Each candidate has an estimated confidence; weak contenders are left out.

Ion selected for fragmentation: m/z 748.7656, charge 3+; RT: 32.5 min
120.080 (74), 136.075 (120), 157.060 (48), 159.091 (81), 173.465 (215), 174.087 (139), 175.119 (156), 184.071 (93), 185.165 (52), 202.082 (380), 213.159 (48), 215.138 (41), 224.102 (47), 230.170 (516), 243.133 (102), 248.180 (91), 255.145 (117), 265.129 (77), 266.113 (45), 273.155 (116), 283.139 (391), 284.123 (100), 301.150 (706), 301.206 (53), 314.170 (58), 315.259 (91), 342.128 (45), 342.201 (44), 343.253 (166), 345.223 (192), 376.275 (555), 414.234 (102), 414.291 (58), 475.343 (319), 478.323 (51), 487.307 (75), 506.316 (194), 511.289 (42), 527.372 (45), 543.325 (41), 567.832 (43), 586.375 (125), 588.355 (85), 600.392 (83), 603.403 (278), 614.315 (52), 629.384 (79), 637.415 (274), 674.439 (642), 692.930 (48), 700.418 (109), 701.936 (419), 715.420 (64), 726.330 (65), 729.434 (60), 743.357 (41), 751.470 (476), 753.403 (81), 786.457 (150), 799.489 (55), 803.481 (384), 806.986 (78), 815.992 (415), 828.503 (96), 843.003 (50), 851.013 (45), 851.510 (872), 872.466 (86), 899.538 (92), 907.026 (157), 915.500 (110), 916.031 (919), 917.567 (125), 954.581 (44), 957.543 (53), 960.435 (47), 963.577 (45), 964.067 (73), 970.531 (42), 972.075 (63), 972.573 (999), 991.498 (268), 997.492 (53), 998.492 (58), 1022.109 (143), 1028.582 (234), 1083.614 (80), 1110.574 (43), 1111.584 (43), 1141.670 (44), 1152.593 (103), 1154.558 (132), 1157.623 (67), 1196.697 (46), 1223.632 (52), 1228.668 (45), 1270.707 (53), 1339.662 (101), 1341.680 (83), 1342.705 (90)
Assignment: NSVLEAEVEK[TMT6plex]LEAQVK[TMT6plex]
Reliability: firm
Modified residues: a TMT 6/10/11-plex tag on K10 and a TMT 6/10/11-plex tag on K16; Monoisotopic mass: 2243.2779 Da; Precursor mass error: -1.3 ppm; Backbone bonds with an ion: 13 of 15; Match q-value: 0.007; Source protein: Putative tropomyosin protein (CTHT_0027890, G0S7E8); Location: 50-65; Neutral mass: 2243.275 Da
Fragment matches: 174.087 -> a_2; 184.071 -> b_2-H2O; 185.165 -> int. VL-CO; 202.082 -> b_2; 213.159 -> int. VL; 215.138 -> int. LE-CO; 230.170 -> whole tag; 243.133 -> int. LE; 273.155 -> a_3; 283.139 -> b_3-H2O; 284.123 -> b_3-NH3; 301.150 -> b_3; 314.170 -> int. LEA; 342.201 -> int. VLE; 376.275 -> y_1; 414.234 -> b_4; 475.343 -> y_2; 487.307 -> int. EK[TMT6plex]; 586.375 -> y_3-NH3; 600.392 -> int. EK[TMT6plex]L; 603.403 -> y_3; 614.315 -> b_6; 637.415 -> y_7++; 674.439 -> y_4; 692.930 -> y_8-H2O++; 701.936 -> y_8++; 715.420 -> int. EVEK[TMT6plex]; 726.330 -> b_7-NH3; 729.434 -> int. EK[TMT6plex]LE; 743.357 -> b_7; 751.470 -> y_9++; 786.457 -> y_5-NH3; 803.481 -> y_5; 806.986 -> y_10-H2O++; 815.992 -> y_10++; 843.003 -> y_11-NH3++; 851.510 -> y_11++; 899.538 -> y_6-NH3; 907.026 -> y_12-H2O++; 916.031 -> y_12++; 964.067 -> y_13-NH3++; 972.573 -> y_13++; 1022.109 -> y_14++

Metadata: The material is from Thermochaetoides thermophila. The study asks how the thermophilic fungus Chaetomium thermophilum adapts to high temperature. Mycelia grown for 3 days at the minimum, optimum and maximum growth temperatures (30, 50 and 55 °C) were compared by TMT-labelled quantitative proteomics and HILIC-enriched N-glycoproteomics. Experimental condition: strain: CGMCC 3.17990; material: mycelium; medium: CCM medium; time: 3 days growth; temperature: 30, 50 and 55 °C mixed in one TMT set; fraction: 8. Protein digestion was performed with trypsin. The spectra come from Q Exactive Plus, and fragmentation was by HCD.